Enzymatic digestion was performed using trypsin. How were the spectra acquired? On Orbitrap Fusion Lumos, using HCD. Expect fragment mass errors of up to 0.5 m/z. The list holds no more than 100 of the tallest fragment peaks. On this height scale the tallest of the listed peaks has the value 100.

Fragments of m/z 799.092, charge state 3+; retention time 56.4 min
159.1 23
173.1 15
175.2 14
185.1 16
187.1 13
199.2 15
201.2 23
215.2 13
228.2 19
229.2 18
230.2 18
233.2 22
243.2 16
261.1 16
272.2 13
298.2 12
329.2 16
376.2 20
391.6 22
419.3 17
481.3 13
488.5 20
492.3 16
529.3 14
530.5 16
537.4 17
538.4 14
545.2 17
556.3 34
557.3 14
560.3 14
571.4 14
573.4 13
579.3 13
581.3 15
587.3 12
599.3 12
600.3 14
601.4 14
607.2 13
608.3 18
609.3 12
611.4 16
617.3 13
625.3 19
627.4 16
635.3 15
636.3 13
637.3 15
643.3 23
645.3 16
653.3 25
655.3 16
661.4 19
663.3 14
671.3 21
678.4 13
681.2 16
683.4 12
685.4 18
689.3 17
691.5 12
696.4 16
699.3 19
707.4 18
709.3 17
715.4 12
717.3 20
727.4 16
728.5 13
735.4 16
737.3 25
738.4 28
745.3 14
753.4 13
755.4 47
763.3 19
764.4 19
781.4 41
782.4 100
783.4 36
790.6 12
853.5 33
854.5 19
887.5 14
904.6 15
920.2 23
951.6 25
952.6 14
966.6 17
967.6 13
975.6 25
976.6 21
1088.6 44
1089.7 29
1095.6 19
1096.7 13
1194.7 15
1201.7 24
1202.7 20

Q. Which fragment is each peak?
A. b2-H2O 243.2 | b3 376.2 | y4 419.3 | b8^2 488.5 | y5 556.3 | y5 isotope 557.3 | b5-H2O 600.3 | y6 685.4 | b6-NH3 or b12^2 715.4 | y7 782.4 | y7 isotope 783.4 | y8 853.5 | y8 isotope 854.5 | y9 966.6 | y9 isotope 967.6 | b8 975.6 | b9 1088.6 | b9 isotope 1089.7 | y10 1095.6 | y10 isotope 1096.7 | y11 1194.7 | b10 1201.7 | b10 isotope 1202.7

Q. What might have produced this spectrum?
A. IFDLENKDIIVELAPEHQGSK
ID confidence: 99%